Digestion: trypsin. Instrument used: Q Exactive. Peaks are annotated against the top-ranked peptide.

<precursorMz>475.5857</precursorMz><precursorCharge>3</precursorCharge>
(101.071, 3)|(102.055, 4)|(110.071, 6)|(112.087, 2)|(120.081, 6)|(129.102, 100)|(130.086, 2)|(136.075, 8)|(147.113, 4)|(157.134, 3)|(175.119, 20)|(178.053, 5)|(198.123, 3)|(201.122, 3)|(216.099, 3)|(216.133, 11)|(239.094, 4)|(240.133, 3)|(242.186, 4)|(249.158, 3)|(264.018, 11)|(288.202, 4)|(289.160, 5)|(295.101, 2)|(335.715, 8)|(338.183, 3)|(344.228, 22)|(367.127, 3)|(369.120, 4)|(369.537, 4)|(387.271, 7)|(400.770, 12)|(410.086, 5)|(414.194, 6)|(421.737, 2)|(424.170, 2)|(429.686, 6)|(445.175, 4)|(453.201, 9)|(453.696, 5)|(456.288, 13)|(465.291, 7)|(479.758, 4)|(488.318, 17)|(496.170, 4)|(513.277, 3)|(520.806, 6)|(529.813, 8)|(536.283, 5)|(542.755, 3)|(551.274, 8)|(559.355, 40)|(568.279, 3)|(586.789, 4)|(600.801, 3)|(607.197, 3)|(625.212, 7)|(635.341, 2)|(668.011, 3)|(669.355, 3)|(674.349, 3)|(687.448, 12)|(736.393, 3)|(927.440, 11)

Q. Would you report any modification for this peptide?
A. Yes. The peptide carries the following: trioxidation on C3.

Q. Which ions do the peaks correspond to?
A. imm(E) at 102.055; imm(R-NH3) at 112.087; y1 at 175.119; b2-H2O at 198.123; internal-TV at 201.122; b2 at 216.133; internal-IK at 242.186; y2 at 288.202; y6-NH3(2+) at 335.715; y6(2+) at 344.228; b3 at 367.127; y3 at 387.271; y7(2+) at 400.770; internal-C(triox)EE at 410.086; y8-H2O(2+) at 456.288; y8(2+) at 465.291; y4 at 488.318; b4 at 496.170; y9-H2O(2+) at 520.806; y9(2+) at 529.813; y5 at 559.355; b5-H2O at 607.197; b5 at 625.212; y11(2+) at 669.355; y6 at 687.448

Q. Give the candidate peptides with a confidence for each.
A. SKC(triox)EEIKATVIR
Probability correct: 90%

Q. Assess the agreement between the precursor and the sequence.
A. Error +0.8 ppm vs. calculated m/z 475.5853.

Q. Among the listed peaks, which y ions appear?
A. y1, y2, y3, y4, y5, y6, y7, y8, y9 and y11.